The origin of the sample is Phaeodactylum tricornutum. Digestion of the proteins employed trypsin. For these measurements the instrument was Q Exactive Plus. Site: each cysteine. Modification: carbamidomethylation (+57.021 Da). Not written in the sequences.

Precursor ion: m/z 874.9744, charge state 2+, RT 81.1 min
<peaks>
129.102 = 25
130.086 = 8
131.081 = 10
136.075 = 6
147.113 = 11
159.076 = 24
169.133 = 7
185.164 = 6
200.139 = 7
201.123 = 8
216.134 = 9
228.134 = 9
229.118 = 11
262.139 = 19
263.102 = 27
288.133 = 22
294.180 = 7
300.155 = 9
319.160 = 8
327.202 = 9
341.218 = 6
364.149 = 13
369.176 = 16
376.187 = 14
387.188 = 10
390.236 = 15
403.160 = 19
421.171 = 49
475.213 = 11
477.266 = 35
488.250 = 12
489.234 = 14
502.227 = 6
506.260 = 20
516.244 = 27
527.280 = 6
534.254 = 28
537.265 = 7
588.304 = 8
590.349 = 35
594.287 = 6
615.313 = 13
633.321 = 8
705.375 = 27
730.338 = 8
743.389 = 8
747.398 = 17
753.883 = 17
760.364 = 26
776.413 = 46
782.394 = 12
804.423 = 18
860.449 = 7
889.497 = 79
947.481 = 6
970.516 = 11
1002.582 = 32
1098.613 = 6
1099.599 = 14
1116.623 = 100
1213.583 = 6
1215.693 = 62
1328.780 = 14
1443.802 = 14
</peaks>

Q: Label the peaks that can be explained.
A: 147.113: y1 +K; 262.139: y2 +D; 390.236: y3 +K; 477.266: y4 +S; 590.349: y5 +L; 705.375: y6 +D; 776.413: y7 +A; 889.497: y8 +L; 1002.582: y9 +I; 1116.623: y10 +N; 1215.693: y11 +V; 1328.780: y12 +L; 1443.802: y13 +D; 159.076: b2 +GT; 421.171: b4 +FD; 534.254: b5 +L; 633.321: b6 +V; 860.449: b8 +NI; 129.102: y1-18; 130.086: y1-17; 1098.613: y10-18; 1099.599: y10-17; 288.133: b3-18; 403.160: b4-18; 516.244: b5-18; 615.313: b6-18; 730.338: b7-17; 131.081: a2; 506.260: a5; 200.139: internal-NI-28; 201.123: internal-LS; 216.134: internal-SK; 228.134: internal-NI; 229.118: internal-DL; 263.102: internal-FD; 300.155: internal-LAD; 327.202: internal-LVN; 341.218: internal-NIL; 364.149: internal-TFD; 376.187: internal-FDL; 387.188: internal-ADLS

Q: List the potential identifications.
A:
1) GTFDLVNILADLSKDK	almost certain

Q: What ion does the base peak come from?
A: It is y10 at m/z 1116.623: the last 10 residues (NILADLSKDK), charge 1+.

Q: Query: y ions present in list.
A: y1, y2, y3, y4, y5, y6, y7, y8, y9, y10, y11, y12 and y13.

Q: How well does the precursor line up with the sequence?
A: That is an error of -0.8 ppm, since the calculated m/z is 874.9751.